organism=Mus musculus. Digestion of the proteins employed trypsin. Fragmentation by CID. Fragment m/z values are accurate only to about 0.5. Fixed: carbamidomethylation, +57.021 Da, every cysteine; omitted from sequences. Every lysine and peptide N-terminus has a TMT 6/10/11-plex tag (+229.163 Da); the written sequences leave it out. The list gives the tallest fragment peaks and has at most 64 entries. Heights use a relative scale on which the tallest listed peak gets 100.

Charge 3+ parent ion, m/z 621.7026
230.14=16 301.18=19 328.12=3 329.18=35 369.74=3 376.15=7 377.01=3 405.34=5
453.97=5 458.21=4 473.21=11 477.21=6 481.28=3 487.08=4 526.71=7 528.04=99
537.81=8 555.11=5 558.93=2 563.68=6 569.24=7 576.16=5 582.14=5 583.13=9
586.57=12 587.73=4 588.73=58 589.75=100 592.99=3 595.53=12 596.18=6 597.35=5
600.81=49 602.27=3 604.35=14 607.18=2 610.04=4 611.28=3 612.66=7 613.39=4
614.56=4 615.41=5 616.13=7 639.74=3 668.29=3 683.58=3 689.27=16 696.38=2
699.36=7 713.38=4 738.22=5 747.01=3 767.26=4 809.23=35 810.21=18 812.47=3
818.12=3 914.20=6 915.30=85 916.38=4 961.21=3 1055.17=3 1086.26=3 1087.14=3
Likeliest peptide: VAVPAAAPPVCQPK (90%)
Calculated mass: 1862.0854 Da | Precursor error: +0.3 ppm | Intensity explained: 30% | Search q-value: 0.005 | Stretches of unproven order: A2-P4, P8-Q12
Peak identities: y_1 at 376.15; y_2 at 473.21; y_7 2+ at 528.04; b_1 at 329.18; b_4 at 596.18; b_7 at 809.23; y_3-H2O at 583.13; b_3-H2O at 481.28; a_1 or y_3 2+ at 301.18; b_7 13C at 810.21